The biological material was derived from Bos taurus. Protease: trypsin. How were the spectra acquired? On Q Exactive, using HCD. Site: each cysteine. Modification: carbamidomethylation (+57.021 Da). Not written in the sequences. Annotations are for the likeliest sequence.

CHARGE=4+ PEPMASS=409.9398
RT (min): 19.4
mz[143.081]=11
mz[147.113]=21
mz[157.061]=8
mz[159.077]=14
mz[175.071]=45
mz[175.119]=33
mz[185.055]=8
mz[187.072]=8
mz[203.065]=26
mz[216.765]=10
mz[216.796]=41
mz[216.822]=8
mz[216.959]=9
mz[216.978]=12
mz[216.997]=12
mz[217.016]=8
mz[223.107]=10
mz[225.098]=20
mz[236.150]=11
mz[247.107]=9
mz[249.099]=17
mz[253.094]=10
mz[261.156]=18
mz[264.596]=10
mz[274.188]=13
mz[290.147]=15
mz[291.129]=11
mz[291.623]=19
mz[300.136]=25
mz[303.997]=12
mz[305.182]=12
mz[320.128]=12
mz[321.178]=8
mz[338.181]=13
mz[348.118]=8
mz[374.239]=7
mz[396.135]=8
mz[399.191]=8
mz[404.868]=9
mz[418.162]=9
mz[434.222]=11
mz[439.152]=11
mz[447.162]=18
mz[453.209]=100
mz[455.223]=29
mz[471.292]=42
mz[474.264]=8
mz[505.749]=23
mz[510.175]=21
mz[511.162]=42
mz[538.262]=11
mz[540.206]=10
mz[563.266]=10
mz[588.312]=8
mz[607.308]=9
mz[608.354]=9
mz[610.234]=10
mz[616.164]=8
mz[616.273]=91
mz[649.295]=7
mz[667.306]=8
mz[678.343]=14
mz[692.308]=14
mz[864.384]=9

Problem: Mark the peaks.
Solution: y1 = 147.113, y4++ = 236.150, b2-NH3 = 249.099, y2 = 261.156, b4++ = 264.596, y3 = 374.239, b3-NH3 = 396.135, y8++ = 455.223, y4 = 471.292, y9++ = 505.749, b4-H2O = 510.175, b4-NH3 = 511.162, y5 = 608.354, b5-NH3 = 610.234

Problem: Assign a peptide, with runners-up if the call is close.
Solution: QHM[+15.9949]DVTGEDHPLNK
Posterior probability: 99%

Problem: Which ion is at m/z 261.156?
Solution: m/z 261.156: y2, the last 2 residues (NK), charge 1+.

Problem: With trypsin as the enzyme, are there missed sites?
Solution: No, none.

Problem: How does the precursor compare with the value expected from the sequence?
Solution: Theoretical m/z 409.9401; mass error -0.6 ppm.

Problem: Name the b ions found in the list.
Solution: b4.